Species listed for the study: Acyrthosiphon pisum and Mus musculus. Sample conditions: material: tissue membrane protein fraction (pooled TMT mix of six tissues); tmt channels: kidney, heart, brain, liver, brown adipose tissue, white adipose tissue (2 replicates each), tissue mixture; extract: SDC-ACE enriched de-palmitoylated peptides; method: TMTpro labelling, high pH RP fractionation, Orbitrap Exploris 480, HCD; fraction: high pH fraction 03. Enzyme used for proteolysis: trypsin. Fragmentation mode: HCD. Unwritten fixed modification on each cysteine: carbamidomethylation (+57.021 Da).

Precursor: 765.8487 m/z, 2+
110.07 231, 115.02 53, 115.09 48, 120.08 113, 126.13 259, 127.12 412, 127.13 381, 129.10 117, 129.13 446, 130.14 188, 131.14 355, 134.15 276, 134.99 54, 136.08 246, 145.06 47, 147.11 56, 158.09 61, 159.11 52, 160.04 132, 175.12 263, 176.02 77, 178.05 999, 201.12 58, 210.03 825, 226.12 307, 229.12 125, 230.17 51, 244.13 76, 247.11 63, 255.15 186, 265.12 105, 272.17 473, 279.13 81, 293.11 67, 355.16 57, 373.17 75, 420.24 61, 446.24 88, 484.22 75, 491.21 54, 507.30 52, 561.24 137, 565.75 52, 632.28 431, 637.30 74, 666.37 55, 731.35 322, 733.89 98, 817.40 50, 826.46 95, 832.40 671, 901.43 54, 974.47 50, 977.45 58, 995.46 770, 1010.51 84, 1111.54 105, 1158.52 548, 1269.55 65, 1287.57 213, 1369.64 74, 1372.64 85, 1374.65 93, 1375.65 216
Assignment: GSVEYYTVACEPR
Confidence in the match: very high
Could also be: none close
Molecular formula: C66H99N17O23S; Mass error: +0.5 ppm; Cleavages seen: 10 of 12
Annotation: 995.46 is y8, 832.40 is y7, 1158.52 is y9, 272.17 is y2, 632.28 is y5, 731.35 is y6, 226.12 is b3-H2O, 175.12 is y1, 136.08 is immonium Y, 1287.57 is y10, 255.15 is y2-NH3, 561.24 is y4, 229.12 is internal VE, 265.12 is internal YT, 244.13 is b3, 373.17 is b4, 293.11 is internal EY, 1269.55 is y10-H2O, 247.11 is internal YT-H2O, 158.09 is y1-NH3, 201.12 is internal TV, 977.45 is y8-H2O, 355.16 is b4-H2O, 145.06 is b2